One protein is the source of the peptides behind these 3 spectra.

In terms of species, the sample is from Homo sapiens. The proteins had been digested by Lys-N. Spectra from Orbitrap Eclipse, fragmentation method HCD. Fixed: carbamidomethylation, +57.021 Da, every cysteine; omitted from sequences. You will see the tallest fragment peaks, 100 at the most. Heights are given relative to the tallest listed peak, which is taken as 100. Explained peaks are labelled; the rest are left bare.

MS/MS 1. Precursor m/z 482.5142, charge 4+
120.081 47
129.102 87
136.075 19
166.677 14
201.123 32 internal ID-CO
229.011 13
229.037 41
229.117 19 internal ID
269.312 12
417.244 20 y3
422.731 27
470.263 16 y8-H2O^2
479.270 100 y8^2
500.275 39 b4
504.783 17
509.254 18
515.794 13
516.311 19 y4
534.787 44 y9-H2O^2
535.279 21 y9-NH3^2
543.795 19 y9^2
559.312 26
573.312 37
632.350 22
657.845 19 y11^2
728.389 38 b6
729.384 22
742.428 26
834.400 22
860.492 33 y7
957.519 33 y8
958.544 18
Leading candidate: KEIEIDIEPTDKVERI, probability 99%

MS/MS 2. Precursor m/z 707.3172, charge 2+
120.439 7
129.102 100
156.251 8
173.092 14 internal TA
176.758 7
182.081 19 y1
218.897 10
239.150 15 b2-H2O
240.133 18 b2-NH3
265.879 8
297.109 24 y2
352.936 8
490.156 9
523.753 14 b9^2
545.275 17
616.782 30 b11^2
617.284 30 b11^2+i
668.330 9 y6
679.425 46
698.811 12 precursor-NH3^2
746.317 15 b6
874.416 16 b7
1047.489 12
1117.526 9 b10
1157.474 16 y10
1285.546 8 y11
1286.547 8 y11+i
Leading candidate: KQMNDEKTAADY, probability 99%

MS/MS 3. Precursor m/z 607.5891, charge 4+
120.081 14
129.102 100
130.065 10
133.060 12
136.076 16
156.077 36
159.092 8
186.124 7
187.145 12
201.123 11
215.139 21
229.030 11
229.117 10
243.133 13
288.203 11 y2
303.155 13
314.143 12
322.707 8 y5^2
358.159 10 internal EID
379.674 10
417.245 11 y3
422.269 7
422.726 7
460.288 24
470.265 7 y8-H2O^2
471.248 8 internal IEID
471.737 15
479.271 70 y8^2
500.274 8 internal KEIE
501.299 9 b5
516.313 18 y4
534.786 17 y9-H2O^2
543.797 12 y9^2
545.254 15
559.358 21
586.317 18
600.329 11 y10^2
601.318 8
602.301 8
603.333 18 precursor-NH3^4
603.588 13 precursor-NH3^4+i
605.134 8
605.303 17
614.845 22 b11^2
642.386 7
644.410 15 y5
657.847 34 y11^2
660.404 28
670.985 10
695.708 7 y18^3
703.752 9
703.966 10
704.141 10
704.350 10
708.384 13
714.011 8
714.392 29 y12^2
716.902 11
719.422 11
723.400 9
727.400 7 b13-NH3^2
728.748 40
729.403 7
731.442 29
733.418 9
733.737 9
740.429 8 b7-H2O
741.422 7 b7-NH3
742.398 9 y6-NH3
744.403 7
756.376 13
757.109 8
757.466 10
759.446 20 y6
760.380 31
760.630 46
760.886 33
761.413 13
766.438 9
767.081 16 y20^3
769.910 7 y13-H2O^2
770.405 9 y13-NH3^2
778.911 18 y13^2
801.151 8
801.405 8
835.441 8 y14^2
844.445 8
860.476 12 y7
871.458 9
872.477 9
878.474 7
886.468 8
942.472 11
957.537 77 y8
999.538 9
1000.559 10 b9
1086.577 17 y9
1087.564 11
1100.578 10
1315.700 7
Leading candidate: KTLTGKEIEIDIEPTDKVERI, probability 99%

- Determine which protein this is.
  Ubiquitin-like protein NEDD8 (NEDD8, Q15843).

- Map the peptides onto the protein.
  KTLTGKEIEIDIEPTDKVERI (6-26), KEIEIDIEPTDKVERI (11-26), KQMNDEKTAADY (48-59).

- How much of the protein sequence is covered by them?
  Coverage by residue: 33 of 81 (41%).